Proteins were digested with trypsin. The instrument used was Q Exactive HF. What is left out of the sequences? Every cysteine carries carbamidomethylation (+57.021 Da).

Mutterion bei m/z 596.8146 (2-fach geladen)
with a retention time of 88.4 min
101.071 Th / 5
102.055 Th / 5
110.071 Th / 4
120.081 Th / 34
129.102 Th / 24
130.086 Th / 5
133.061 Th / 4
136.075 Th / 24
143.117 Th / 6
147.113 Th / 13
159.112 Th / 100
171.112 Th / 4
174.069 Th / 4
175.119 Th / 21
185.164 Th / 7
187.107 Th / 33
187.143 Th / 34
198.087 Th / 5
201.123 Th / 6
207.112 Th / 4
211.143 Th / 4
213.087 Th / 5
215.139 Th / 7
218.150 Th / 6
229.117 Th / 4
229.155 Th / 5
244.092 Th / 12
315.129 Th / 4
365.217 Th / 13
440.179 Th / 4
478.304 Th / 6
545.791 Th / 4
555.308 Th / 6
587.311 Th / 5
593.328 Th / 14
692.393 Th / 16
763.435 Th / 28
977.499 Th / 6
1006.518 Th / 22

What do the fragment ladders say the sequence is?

For the precursor at m/z 596.8146 in charge state 2+, the neutral mass is 1191.615 Da.

The y ions, taken from the C-terminus, build up from water plus a proton (19.018):
y1 147.113: +128.095 = K
y2 218.150: +71.037 = A
y3 365.217: +147.067 = F
y4 478.304: +113.087 = L/I
y5 593.328: +115.024 = D
y6 692.393: +99.065 = V
y7 763.435: +71.042 = A
y9 1006.518: +243.083 = possibly D + Q, or E + N, or G + W
Delta (MH+ - last y): 186.10 = possibly S + V

Partial sequence: {186.10}{243.083}AVDLFAK. L = Leu or Ile.

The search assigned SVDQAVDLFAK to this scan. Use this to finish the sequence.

186.10 = SV (calculated 186.100)
243.083 = DQ (calculated 243.086)
Calculated mass 1191.614 Da; observed 1191.615 Da.

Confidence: 0.99
Interpreted peaks:
  159.11 a2+
  120.08 imm(F)
  187.11 b2+
  763.44 y7+
  129.10 y1-H2O+
  1006.52 y9+
  692.39 y6+
  593.33 y5+
  147.11 y1+
  365.22 y3+
  244.09 int DQ
  143.12 int AV-CO
  218.15 y2+
  201.12 y2-NH3+
  478.30 y4+
  130.09 y1-NH3+
  101.07 imm(Q)
  229.12 int DL
  171.11 int AV
  315.13 int DQA